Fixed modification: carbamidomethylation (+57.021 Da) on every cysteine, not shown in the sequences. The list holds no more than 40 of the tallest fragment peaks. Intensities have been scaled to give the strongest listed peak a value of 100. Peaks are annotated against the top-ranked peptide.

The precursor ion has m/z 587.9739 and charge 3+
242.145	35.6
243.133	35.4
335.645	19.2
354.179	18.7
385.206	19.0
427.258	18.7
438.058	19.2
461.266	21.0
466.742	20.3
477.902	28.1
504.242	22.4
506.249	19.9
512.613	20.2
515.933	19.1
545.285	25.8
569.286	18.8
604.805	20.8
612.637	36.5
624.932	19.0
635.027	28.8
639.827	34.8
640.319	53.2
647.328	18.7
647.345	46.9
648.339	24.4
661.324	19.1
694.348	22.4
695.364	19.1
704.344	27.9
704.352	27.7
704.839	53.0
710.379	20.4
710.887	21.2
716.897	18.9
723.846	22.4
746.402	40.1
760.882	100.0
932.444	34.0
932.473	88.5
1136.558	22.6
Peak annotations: {"461.27": "y_4", "647.33": "y_6 +GE", "746.40": "y_7 +V", "932.47": "y_9 +GE", "466.74": "y_9 2+", "1136.56": "y_11 +GF", "639.83": "y_13 2+ +AA", "704.34": "y_14 2+ +E", "760.88": "y_15 2+ +I", "545.29": "y_16 3+ +I", "385.21": "int IEAA", "427.26": "int AIIE"}
Rank 1: GAIIEAAGFGEVGEEGKK
P(correct): 90%
Close rivals: n/a
Modified residues: none
Monoisotopic mass: 1760.8945 Da
Precursor mass error: +3.1 ppm
Share of listed intensity explained: 37%
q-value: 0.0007
Stretches of unproven order: G1-A2, G8-F9, G10-E11, G13-E14, E15-K18

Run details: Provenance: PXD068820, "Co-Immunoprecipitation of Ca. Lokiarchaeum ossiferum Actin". The biological source of the sample is Candidatus Lokiarchaeum ossiferum. Sample conditions: material: formaldehyde-crosslinked cell lysate; treatment: IgG beads (control); extract: immunoprecipitation, on-bead digest. Proteins were cut into peptides with trypsin. Instrument | timsTOF HT.